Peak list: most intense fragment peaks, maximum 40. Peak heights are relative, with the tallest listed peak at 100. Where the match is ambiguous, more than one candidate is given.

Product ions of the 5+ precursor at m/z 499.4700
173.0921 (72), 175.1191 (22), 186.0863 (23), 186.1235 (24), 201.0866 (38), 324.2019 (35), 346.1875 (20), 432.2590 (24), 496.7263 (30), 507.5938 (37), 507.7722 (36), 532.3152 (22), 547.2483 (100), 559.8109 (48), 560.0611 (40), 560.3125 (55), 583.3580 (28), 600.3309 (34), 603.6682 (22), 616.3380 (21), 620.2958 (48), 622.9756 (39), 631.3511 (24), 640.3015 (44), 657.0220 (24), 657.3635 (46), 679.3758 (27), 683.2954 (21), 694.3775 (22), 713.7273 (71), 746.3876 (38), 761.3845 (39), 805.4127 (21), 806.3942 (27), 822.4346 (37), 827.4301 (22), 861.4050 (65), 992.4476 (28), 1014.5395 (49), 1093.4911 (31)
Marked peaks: 532.3152 -> y5; 679.3758 -> y6; 1014.5395 -> y9; 507.7722 -> y9^2+; 600.3309 -> y11^2+; 657.0220 -> y18^3+; 713.7273 -> y20^3+; 201.0866 -> b2; 173.0921 -> a2
Top candidate: AEGPGLNRTGVELGKPTHFTVNAK
ID confidence: probable, 90%
Alternative assignments: -
Elemental formula: C109H177N33O34
Explained intensity: 26%
Bonds covered: 7 of 23
Measured neutral mass: 2492.314 Da
Probably co-isolated: MGRFQVSVTMDDAQKER/4 at m/z 500.24, with 175.1191 -> y1; 432.2590 -> y3; 560.3125 -> y4; 620.2958 -> b5; 631.3511 -> y5; 806.3942 -> b7; 861.4050 -> y7; 992.4476 -> y8; 1093.4911 -> y9

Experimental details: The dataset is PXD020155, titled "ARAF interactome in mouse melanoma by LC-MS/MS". The sample was sourced from Mus musculus. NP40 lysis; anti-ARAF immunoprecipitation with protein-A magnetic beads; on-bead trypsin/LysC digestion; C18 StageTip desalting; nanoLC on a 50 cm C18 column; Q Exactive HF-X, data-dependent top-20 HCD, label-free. The sample: strain: NRAS-mutated mouse melanoma cells; material: cultured melanoma cells; medium: HAM F-12 with 10% fetal bovine serum; extract: anti-ARAF immunoprecipitation, on-bead tryptic digest. Enzymatic digestion was performed using trypsin. Spectra from Q Exactive HF-X, fragmentation method HCD.